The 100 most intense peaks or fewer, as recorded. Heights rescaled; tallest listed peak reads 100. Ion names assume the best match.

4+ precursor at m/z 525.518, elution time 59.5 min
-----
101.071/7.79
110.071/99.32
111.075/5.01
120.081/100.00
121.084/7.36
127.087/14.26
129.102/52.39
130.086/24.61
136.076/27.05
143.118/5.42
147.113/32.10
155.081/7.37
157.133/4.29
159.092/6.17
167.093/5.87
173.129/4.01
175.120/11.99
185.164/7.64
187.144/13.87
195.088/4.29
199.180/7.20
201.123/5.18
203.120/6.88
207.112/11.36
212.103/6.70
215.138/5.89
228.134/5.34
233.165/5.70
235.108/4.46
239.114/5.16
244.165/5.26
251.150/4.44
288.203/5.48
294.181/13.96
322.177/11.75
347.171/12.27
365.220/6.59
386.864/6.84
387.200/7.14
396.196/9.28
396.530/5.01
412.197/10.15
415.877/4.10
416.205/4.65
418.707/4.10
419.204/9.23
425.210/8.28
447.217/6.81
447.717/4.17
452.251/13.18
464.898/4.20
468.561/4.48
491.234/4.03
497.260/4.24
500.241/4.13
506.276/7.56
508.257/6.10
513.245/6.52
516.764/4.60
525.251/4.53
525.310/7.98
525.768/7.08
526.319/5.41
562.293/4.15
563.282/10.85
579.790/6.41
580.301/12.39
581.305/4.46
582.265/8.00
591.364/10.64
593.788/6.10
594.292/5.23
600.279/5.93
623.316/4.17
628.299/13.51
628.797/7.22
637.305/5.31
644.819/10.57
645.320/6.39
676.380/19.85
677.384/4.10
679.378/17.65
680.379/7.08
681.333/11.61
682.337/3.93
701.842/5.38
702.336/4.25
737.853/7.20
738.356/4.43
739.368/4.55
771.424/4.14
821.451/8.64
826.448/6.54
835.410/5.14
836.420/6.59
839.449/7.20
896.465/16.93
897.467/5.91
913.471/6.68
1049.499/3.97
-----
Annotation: {"147.113": "y1", "294.181": "y2", "365.220": "y3", "452.251": "y4", "580.301": "y5", "679.378": "y6", "826.448": "y7", "913.471": "y8", "563.282": "y16^3+", "412.197": "b3", "513.245": "b4", "600.279": "b5", "836.420": "b7", "418.707": "b7^2+", "447.217": "b8^2+", "1049.499": "b10", "593.788": "b11^2+", "396.196": "b11^3+", "637.305": "b12^2+", "425.210": "b12^3+", "129.102": "y1-18", "130.086": "y1-17", "562.293": "y5-18", "896.465": "y8-17", "516.764": "y9-18^2+", "623.316": "y12-18^2+", "835.410": "y16-18^2+", "582.265": "b5-18", "681.333": "b6-18", "628.299": "b12-18^2+", "701.842": "b13-18^2+", "167.093": "int HG-28", "195.088": "int HG", "207.112": "int SF-28", "228.134": "int VQ", "235.108": "int SF", "239.114": "int HT", "101.071": "imm Q", "110.071": "imm H", "120.081": "imm F", "111.075": "imm H M+1", "121.084": "imm F M+1", "396.530": "b11^3+ M+1", "447.717": "b8^2+ M+1", "581.305": "y5 M+1", "594.292": "b11^2+ M+1", "628.797": "b12-18^2+ M+1", "680.379": "y6 M+1", "682.337": "b6-18 M+1", "897.467": "y8-17 M+1"}
Top candidate: (+27.99)-FVHTSVHGVGHSFVQSAFK (prob. 0.85) or something unlisted (prob. 0.15)
Molecular formula: C97H139N27O26; Calculated mass: 2098.0385 Da; Matched intensity: 64%; Backbone bonds with an ion: 14 of 18; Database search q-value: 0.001; Protein's organism: Homo sapiens; Precursor neutral mass: 2098.043 Da; Order not fixed by the main ion series: F1-H3, V6-H7, V9-G10

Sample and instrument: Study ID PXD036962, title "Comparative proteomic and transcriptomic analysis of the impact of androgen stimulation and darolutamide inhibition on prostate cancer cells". Organism(s): Homo sapiens. Proteins were cut into peptides with trypsin. Acquisition details: instrument Q Exactive Plus, fragmentation HCD.